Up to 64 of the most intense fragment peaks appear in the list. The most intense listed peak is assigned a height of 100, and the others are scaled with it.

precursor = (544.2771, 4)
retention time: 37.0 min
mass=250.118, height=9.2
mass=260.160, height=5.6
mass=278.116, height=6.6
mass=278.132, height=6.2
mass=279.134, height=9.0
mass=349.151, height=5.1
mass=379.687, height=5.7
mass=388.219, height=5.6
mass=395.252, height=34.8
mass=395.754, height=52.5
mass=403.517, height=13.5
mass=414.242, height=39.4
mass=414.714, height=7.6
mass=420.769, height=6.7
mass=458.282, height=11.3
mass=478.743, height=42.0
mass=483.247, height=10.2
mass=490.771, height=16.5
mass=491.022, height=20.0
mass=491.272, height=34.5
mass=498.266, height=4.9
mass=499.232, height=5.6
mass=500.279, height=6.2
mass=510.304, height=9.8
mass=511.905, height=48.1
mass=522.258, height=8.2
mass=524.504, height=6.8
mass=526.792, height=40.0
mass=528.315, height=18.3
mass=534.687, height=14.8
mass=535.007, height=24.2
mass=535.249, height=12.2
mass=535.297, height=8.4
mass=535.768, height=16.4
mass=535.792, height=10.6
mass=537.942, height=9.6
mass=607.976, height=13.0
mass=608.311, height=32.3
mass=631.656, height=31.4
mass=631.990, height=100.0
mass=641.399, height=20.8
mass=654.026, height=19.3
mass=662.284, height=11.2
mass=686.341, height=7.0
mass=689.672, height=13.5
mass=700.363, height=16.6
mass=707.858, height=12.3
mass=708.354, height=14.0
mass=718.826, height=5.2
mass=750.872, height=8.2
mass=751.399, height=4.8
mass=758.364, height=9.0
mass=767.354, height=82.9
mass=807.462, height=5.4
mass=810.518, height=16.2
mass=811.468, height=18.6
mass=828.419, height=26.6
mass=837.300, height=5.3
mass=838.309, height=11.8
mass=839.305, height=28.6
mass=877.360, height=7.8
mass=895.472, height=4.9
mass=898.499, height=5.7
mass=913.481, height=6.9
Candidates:
1. KGLQTLPIDTRFEDHKEM[Oxidation] 0.90
Modified residues: oxidation on M18; Molecular formula: C94H152N26O31S; Theoretical neutral mass: 2173.0838 Da; Share of listed intensity explained: 19%; Protein match: TFIIS N-terminal domain-containing protein (CHLRE_10g441000v5, A0A2K3DAI6); Residues: 347-364; Species: Chlamydomonas reinhardtii; Measured neutral mass: 2173.079 Da; Order not shown by the fragments: K1-T5, T10-M18
What each peak is: 403.517 y9³⁺, 662.284 y10²⁺ +D, 718.826 y11²⁺ +I, 767.354 y12²⁺ +P, 511.905 y12³⁺, 528.315 b5, 641.399 b6 +L, 510.304 b5-H2O

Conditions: Species of origin: Chlamydomonas reinhardtii. Experimental condition: run type: fraction series; strain: UTEX 90; material: whole-cell native extract; treatment: DSSO crosslinking (0.5 mM, 1 hour); extract: size exclusion chromatography fraction of native extract; fraction: SEC fraction 14. The proteins were cleaved with chymotrypsin. MS2 spectra: CID, acquired on Orbitrap Fusion Lumos.